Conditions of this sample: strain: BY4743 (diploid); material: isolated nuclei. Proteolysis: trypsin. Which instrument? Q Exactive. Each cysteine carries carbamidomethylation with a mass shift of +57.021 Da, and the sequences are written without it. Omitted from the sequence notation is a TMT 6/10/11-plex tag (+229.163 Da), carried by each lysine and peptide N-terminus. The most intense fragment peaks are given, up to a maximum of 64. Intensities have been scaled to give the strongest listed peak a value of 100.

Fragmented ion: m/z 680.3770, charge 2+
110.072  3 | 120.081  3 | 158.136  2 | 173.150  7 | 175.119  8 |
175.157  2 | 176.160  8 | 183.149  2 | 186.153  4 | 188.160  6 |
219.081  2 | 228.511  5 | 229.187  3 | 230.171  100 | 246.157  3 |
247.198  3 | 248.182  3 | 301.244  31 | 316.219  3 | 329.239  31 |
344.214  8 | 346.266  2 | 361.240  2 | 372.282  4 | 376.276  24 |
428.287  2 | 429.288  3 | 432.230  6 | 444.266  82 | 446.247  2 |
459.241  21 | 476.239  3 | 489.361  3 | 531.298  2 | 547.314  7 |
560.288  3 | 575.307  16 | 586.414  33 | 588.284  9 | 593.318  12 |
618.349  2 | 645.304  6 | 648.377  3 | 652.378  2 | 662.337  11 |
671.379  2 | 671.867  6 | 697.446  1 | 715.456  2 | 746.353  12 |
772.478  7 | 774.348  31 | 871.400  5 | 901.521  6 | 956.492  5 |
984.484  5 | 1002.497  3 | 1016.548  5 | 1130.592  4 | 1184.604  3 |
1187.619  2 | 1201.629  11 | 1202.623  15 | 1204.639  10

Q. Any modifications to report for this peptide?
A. Modifications to report: none.

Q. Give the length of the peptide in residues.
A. 8 residues.

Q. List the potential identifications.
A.
#1 NDEGEPIK: almost certain

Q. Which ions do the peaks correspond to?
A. 230.171 intact tag; 586.414 y3; 774.348 b5; 376.276 y1; 459.241 b2; 746.353 a5; 588.284 b3; 344.214 b1; 772.478 y5; 901.521 y6; 645.304 b4; 671.867 parent-NH3++; 1016.548 y7; 871.400 b6; 956.492 a7; 984.484 b7; 489.361 y2; 560.288 a3; 316.219 a1; 671.379 parent-H2O++; 715.456 y4; 697.446 y4-H2O

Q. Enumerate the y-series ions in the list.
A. y1, y2, y3, y4, y5, y6 and y7.

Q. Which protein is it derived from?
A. 26S proteasome regulatory subunit RPN1 (RPN1, P38764), residues 917 to 924.

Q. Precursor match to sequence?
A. The calculated m/z is 680.3796, so the error is -3.9 ppm.

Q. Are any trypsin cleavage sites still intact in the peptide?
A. It has none.